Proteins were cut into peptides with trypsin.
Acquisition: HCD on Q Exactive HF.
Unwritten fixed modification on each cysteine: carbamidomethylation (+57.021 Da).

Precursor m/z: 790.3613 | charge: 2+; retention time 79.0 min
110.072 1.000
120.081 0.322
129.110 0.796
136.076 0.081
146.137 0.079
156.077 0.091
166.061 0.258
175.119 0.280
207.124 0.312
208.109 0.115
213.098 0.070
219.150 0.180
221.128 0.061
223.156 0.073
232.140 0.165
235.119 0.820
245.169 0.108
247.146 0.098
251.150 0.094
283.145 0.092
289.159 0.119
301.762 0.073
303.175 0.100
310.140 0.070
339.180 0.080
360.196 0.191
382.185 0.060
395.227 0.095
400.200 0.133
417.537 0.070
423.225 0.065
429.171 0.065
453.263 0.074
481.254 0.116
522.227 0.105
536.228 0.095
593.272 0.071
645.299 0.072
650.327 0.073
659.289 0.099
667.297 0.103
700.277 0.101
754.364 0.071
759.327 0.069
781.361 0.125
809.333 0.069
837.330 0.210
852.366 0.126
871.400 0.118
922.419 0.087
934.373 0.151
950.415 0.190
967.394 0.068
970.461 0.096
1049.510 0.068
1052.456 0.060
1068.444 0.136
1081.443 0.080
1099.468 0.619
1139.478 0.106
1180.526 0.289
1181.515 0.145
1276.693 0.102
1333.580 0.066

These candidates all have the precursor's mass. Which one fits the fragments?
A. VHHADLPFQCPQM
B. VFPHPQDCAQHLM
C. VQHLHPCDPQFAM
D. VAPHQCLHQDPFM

Candidate B: VFPHPQDCAQHLM.

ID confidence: 99%
Identified fragments: 110.072 imm(H), 120.081 imm(F), 219.150 a2, 247.146 b2, 382.185 internal-FPH, 400.200 y3, 429.171 y7-NH3++, 453.263 a4, 481.254 b4, 659.289 b11++, 667.297 y11++, 700.277 internal-PQDCAQ, 759.327 y6, 781.361 precursor-H2O++, 1052.456 b9, 1081.443 y9-H2O, 1099.468 y9, 1180.526 b10, 1333.580 y11